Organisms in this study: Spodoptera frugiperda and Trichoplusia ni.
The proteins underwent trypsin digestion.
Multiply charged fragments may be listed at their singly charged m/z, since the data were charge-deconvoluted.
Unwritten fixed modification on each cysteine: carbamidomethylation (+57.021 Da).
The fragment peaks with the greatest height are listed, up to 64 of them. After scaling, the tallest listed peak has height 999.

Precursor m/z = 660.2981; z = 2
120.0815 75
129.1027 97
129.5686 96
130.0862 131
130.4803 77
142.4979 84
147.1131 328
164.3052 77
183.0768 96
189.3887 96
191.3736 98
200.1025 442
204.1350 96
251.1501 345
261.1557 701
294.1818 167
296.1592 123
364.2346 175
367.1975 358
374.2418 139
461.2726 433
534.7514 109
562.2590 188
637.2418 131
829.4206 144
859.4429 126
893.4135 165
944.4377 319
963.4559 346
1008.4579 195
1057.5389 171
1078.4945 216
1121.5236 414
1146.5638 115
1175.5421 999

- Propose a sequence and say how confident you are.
  1. SGPDDNCISIGGK: 99%

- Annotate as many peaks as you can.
  147.1131 = y1 +K; 204.1350 = y2 +G; 261.1557 = y3 +G; 374.2418 = y4 +I; 461.2726 = y5 +S; 963.4559 = y9; 1078.4945 = y10 +D; 1175.5421 = y11 +P; 129.1027 = y1-18; 130.0862 = y1-17

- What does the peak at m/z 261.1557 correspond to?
  m/z 261.1557: y3, the last 3 residues (GGK), charge 1+.

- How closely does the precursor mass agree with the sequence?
  Theoretical m/z = 660.2984, thus error = -0.5 ppm.

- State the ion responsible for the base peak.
  m/z 1175.5421 is identified as y11, representing the last 11 residues (PDDNCISIGGK), charge 1+.